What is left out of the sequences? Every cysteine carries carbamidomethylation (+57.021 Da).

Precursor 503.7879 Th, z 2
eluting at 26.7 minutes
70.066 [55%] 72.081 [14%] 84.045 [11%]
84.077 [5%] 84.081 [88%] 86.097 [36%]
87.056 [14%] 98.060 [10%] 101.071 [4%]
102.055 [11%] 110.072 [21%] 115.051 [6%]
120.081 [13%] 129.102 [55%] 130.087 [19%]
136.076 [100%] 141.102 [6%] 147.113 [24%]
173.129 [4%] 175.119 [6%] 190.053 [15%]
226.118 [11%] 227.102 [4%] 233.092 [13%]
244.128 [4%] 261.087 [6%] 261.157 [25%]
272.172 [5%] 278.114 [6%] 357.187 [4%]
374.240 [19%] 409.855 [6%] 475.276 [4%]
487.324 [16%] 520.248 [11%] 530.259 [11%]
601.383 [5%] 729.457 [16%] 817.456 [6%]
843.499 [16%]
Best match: YNK(gg)ILNK (prob. 0.99)
Mods: a diglycine remnant of ubiquitin on K3 | Calculated mass: 1005.5607 Da | Mass error: +0.5 ppm | Protein: Dedicator of cytokinesis protein 2 (Dock2, Q8C3J5) | Position in protein: 1051-1057 | Taxon: Mus musculus | Precursor neutral mass: 1005.561 Da
Explained peaks: 147.11 y1 | 261.16 y2 | 374.24 y3 | 487.32 y4 | 729.46 y5 | 843.50 y6 | 278.11 b2 | 520.25 b3 | 129.10 y1-H2O | 130.09 y1-NH3 | 244.13 y2-NH3 | 261.09 b2-NH3 | 357.19 internal NK(gg) | 84.08 K-NH3 immonium | 86.10 L/I immonium | 87.06 N immonium | 136.08 Y immonium

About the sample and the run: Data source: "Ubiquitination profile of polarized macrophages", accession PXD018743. Material from Mus musculus was analysed. Sample details: material: macrophages; treatment: interleukin-4; extract: K-ε-GG ubiquitin remnant peptide enrichment. The peptides result from digestion with trypsin. Run on Q Exactive, fragmented with HCD.